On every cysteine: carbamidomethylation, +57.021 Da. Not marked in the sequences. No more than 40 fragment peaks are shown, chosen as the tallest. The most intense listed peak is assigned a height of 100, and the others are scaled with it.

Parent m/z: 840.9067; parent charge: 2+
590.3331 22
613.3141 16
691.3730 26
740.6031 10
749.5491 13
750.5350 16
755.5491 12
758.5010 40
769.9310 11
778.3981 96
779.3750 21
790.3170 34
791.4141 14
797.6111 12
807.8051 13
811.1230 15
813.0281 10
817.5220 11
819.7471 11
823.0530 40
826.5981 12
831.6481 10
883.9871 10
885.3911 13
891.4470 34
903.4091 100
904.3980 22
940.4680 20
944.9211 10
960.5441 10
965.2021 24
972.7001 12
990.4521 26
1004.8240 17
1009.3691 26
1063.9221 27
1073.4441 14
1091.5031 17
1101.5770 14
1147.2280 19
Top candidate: MVDDDTLISTPDLVF 0.90
Chemical formula: C74H117N15O27S | Calculated monoisotopic mass: 1679.7964 Da | Share of listed intensity explained: 46% | Cleavages seen: 4 of 14 | Order not fixed by the main ion series: M1-L7, P11-F15
Peak assignments: 590.33 (y5); 691.37 (y6); 778.40 (y7); 891.45 (y8); 790.32 (b7); 903.41 (b8); 990.45 (b9); 1091.50 (b10); 885.39 (b8-18); 1073.44 (b10-18); 904.40 (b8 isotope)

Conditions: This one is from Homo sapiens. Sample conditions: method: Orbitrap Fusion Lumos, chymotrypsin digest, CID. The sample was digested using chymotrypsin. The fragments were produced by CID.